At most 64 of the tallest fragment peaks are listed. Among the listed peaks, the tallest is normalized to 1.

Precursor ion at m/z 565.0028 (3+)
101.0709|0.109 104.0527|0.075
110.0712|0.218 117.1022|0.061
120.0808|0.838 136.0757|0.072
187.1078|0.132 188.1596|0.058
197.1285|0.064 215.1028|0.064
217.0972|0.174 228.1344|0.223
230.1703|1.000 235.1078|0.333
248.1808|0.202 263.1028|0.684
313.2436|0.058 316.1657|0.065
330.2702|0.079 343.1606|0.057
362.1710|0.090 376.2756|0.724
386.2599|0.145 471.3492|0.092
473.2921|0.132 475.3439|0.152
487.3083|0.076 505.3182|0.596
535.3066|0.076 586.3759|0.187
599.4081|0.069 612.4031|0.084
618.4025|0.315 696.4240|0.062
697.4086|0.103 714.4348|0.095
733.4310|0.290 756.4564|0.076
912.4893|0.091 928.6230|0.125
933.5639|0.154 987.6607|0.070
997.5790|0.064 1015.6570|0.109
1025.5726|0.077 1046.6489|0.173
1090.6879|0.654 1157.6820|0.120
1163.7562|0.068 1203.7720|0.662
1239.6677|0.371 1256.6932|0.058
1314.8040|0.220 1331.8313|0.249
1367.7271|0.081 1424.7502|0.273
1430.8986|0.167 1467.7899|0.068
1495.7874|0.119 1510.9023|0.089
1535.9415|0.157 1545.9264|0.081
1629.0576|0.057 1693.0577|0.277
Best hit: FDVQLK(+229.16)DLEK(+229.16)
Reliability: 99%
Mods: a TMT 6/10/11-plex tag on K6 and a TMT 6/10/11-plex tag on K10 | Explained intensity: 65% | Backbone bonds with an ion: 9 of 9 | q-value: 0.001 | From protein: Small ribosomal subunit protein uS8 (RPS15A, P62244) | Taxon: Homo sapiens
Explained peaks: 101.0709: immonium Q | 120.0808: immonium F | 187.1078: int. DV-CO | 215.1028: int. DV | 228.1344: int. VQ | 230.1703: intact tag | 235.1078: a2+ | 263.1028: b2+ | 343.1606: int. DVQ | 362.1710: b3+ | 376.2756: y1+ | 471.3492: int. LK(+229.16) | 473.2921: int. K(+229.16)D | 487.3083: y2-H2O+ | 505.3182: y2+ | 586.3759: int. LK(+229.16)D | 599.4081: int. QLK(+229.16) | 618.4025: y3+ | 714.4348: int. QLK(+229.16)D | 733.4310: y4+ | 1090.6879: y5+ | 1203.7720: y6+ | 1314.8040: y7-NH3+ | 1331.8313: y7+ | 1430.8986: y8+ | 1545.9264: y9+

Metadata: Sample from Homo sapiens. The sample: material: esophageal biopsy; multiplexed: Barrett's esophagus, paired adjacent normal and non-Barrett's control biopsies. Protease: trypsin. Measured on Q Exactive HF-X. Multiply charged fragments may be listed at their singly charged m/z, since the data were charge-deconvoluted.